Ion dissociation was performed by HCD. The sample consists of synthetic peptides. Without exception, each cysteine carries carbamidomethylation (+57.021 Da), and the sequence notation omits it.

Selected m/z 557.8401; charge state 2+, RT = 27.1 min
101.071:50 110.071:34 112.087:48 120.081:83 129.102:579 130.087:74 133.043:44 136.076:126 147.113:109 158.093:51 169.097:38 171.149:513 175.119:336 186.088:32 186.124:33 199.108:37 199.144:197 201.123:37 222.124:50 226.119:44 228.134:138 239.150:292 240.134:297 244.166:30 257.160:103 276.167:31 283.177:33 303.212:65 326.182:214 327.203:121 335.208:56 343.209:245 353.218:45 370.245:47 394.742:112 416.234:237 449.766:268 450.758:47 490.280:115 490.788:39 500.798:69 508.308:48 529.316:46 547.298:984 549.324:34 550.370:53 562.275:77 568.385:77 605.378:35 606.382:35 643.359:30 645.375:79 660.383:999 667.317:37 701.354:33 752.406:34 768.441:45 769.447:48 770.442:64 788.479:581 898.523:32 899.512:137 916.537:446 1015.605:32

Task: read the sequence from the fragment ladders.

Precursor m/z 557.8401, charge 2+, neutral mass 1113.666 Da.

y ions: C-terminus first, starting mass water plus a proton (19.018):
y1 175.119: +156.101 = R
y3 343.209: +168.090 = maybe A + P; order not shown
y4 490.280: +147.071 = F
y5 547.298: +57.018 = G
y6 660.383: +113.085 = L/I
y7 788.479: +128.096 = K
y8 916.537: +128.058 = Q
y9 1015.605: +99.068 = V
How far from the last y ion to MH+? 99.07 = V

b series (read from the N-terminus; start 1.007, a proton):
b2 199.144: +198.137 = maybe V + V
b3 327.203: +128.059 = Q
b5 568.385: +241.182 = maybe K + L/I; order not shown

From these steps alone: VVQKLGF[168.090 Da]R. Mass does not tell L from I, so L stands for either.

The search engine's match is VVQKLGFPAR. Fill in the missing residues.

Gap 168.090 -> PA (168.090)
Whole peptide: calculated 1113.666 Da, measured 1113.666.

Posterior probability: 99%
Annotation:
- 101.07: imm Q
- 112.09: imm R-NH3
- 120.08: imm F
- 158.09: y1-NH3
- 169.10: int(PA)
- 171.15: a2
- 175.12: y1
- 199.14: b2
- 228.13: int(VQ)
- 257.16: int(QK)
- 326.18: y3-NH3
- 327.20: b3
- 343.21: y3
- 370.25: int(QKL)
- 394.74: y7++
- 490.28: y4
- 508.31: y9++
- 547.30: y5
- 549.32: p-NH3++
- 550.37: b5-H2O
- 568.39: b5
- 643.36: y6-NH3
- 660.38: y6
- 788.48: y7
- 899.51: y8-NH3
- 916.54: y8
- 1015.61: y9